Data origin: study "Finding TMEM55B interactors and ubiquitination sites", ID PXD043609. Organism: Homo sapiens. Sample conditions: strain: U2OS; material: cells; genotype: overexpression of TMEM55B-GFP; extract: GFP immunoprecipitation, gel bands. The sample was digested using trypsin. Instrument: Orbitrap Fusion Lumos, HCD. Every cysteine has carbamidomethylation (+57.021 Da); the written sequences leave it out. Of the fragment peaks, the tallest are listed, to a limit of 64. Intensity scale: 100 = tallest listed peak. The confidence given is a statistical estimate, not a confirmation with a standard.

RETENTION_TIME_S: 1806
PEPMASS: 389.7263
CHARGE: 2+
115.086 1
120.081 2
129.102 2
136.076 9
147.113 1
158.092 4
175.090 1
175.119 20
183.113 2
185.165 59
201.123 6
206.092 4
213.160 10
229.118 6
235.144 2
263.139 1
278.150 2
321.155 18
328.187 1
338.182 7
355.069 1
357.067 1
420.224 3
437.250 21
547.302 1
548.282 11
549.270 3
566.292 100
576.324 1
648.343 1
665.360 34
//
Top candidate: IVGTFNK (leaning, 80%); anything else (doubtful, 20%)
Precursor neutral mass: 777.438 Da
Interpreted peaks:
- imm(F), 120.081
- y1-H2O, 129.102
- y1, 147.113
- a2, 185.165
- b2, 213.160
- y5-H2O, 548.282
- y5-NH3, 549.270
- y5, 566.292
- y6-NH3, 648.343
- y6, 665.360